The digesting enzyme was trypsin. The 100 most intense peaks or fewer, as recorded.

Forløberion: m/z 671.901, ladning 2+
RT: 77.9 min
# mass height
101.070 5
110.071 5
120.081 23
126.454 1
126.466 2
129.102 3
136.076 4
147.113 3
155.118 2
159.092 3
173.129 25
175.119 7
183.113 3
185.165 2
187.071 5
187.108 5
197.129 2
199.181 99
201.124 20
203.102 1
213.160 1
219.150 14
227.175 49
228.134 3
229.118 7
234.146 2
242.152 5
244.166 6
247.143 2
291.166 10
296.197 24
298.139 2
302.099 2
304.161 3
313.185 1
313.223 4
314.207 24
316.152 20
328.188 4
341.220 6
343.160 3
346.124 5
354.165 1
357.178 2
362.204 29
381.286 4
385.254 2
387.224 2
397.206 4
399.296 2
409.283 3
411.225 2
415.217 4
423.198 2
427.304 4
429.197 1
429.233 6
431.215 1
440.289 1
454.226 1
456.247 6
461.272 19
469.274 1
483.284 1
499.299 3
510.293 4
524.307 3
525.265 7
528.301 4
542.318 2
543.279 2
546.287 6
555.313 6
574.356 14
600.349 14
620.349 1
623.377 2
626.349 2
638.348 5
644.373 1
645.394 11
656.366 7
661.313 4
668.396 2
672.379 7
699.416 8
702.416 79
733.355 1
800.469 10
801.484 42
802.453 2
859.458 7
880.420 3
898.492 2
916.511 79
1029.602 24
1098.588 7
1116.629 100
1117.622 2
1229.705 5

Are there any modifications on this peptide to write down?
Negative.

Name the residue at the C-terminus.
Residue: lysine (K).

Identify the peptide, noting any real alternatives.
LLSLDVGALVAGSK, probability 99%

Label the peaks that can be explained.
129.102 -> y(1)-H2O, 147.113 -> y(1), 173.129 -> internal-LS-CO, 183.113 -> internal-LS-H2O, 185.165 -> internal-LV-CO, 199.181 -> a(2), 201.124 -> internal-LS, 213.160 -> internal-LV, 227.175 -> b(2), 228.134 -> internal-VGA, 229.118 -> internal-LD, 234.146 -> y(2), 242.152 -> internal-GAL, 291.166 -> y(3), 296.197 -> b(3)-H2O, 298.139 -> internal-SLD-H2O, 314.207 -> b(3), 316.152 -> internal-SLD, 328.188 -> internal-LDV, 341.220 -> internal-VGAL, 343.160 -> internal-DVGA, 362.204 -> y(4), 409.283 -> b(4)-H2O, 415.217 -> internal-SLDV, 429.233 -> internal-LSLD, 461.272 -> y(5), 524.307 -> b(5)-H2O, 542.318 -> b(5), 574.356 -> y(6), 623.377 -> b(6)-H2O, 645.394 -> y(7), 702.416 -> y(8), 801.484 -> y(9), 898.492 -> y(10)-H2O, 916.511 -> y(10), 1029.602 -> y(11), 1116.629 -> y(12), 1229.705 -> y(13)
Apparently also in the isolation window: TQDIQLVADDLTVTNPIR (3+, m/z 671.36): 175.119 -> y(1), 385.254 -> y(3), 499.299 -> y(4), 600.349 -> y(5), 699.416 -> y(6), 800.469 -> y(7)